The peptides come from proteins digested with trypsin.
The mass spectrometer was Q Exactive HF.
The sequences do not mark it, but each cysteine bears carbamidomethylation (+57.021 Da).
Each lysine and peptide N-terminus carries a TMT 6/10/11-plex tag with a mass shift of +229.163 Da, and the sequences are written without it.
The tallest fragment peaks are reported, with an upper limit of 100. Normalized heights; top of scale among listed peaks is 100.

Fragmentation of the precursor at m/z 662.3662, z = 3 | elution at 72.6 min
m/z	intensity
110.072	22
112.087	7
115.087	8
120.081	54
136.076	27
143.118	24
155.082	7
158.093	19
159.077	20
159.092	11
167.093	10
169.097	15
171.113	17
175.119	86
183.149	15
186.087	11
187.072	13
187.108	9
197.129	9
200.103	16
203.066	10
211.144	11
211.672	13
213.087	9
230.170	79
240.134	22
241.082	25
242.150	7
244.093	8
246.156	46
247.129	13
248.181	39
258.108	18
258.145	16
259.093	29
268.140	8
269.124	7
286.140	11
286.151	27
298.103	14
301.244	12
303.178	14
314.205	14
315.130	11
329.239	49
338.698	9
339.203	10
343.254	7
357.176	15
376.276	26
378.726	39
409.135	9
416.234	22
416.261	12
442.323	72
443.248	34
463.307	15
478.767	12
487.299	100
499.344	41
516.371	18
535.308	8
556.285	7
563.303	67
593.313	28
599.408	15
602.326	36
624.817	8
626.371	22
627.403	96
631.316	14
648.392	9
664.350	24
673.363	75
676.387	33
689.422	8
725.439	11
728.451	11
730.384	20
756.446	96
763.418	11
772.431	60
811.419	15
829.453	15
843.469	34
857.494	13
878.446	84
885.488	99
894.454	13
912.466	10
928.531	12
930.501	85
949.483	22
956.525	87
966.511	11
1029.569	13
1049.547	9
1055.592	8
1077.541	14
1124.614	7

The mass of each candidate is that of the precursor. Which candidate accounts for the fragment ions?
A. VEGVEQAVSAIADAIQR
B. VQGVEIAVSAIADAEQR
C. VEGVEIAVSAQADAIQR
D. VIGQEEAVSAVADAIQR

Option: D; peptide: VIGQEEAVSAVADAIQR. b and y ions matched to peaks: 8 for A, 3 for B, 7 for C and 18 for D.

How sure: secure, 99%
Ion assignments:
  175.119 y1
  303.178 y2
  416.261 y3
  487.299 y4
  602.326 y5
  673.363 y6
  772.431 y7
  843.469 y8
  930.501 y9
  1029.569 y10
  329.239 b1
  442.323 b2
  499.344 b3
  627.403 b4
  756.446 b5
  885.488 b6
  956.525 b7
  1055.592 b8
  158.093 y1-17
  286.151 y2-17
  1124.614 b9-18
  301.244 a1
  599.408 a4
  728.451 a5
  857.494 a6
  928.531 a7
  143.118 int(IG-28)
  159.077 int(SA)
  169.097 int(VS-18)
  171.113 int(IG)
  186.087 int(GQ)
  187.072 int(AD)
  187.108 int(VS)
  240.134 int(AVS-18)
  241.082 int(EE-18)
  242.150 int(IQ)
  258.108 int(QE)
  258.145 int(AVS)
  259.093 int(EE)
  286.140 int(VAD)
  315.130 int(GQE)
  357.176 int(AVAD)
  112.087 imm(R-17)
  230.170 whole tag